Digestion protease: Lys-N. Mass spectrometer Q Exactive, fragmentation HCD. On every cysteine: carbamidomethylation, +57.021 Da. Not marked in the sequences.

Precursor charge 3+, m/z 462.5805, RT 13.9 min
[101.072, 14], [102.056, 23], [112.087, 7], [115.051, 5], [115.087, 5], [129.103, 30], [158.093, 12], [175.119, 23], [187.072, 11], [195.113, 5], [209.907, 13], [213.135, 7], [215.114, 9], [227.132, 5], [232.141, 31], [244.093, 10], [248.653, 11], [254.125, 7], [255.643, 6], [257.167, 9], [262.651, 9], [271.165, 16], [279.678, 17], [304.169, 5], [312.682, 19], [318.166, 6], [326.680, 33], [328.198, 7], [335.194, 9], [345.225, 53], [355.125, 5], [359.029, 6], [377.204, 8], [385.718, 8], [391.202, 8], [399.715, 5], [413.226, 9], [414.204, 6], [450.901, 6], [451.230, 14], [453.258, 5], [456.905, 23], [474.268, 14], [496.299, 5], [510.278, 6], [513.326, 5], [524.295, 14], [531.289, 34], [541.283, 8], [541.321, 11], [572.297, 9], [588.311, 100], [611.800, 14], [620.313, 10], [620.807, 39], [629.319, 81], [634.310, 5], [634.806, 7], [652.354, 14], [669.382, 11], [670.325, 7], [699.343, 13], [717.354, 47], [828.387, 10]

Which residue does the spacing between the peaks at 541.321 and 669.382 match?
The two peaks differ by 128.061; this matches glutamine (Q), residue mass 128.059.

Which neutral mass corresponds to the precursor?
The value is 1384.720 Da, the product of (m/z − 1.00728) and 3.

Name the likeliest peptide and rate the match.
{"KNRAAQEGGELGR": "confident"}

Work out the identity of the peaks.
Imm-Q 101.072; Imm-E 102.056; Imm-R-NH3 112.087; internal GG 115.051; y1-NH3 158.093; y1 175.119; internal EG 187.072; y2-NH3 215.114; b4-NH3²⁺ 227.132; y2 232.141; internal EGG 244.093; b5-NH3²⁺ 262.651; b5²⁺ 271.165; b6-NH3²⁺ 326.680; y3-NH3 328.198; b6²⁺ 335.194; y3 345.225; b7-NH3²⁺ 391.202; b7²⁺ 399.715; internal NRAA 413.226; y8-H2O²⁺ 414.204; b4-NH3 453.258; precursor-NH3³⁺ 456.905; y4 474.268; a5 513.326; b5-NH3 524.295; y5 531.289; b5 541.321; y11²⁺ 572.297; y6 588.311; y12-H2O²⁺ 620.313; y12-NH3²⁺ 620.807; y12²⁺ 629.319; b6-NH3 652.354; b6 669.382; y7-H2O 699.343; y7 717.354; y8-NH3 828.387

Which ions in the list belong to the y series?
y1, y2, y3, y4, y5, y6, y7, y11 and y12.

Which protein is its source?
Myosin heavy chain (BOX15_Mlig030327g1, A0A267EE99), residues 1274 to 1286; the same sequence is also encoded elsewhere (other genes: 3).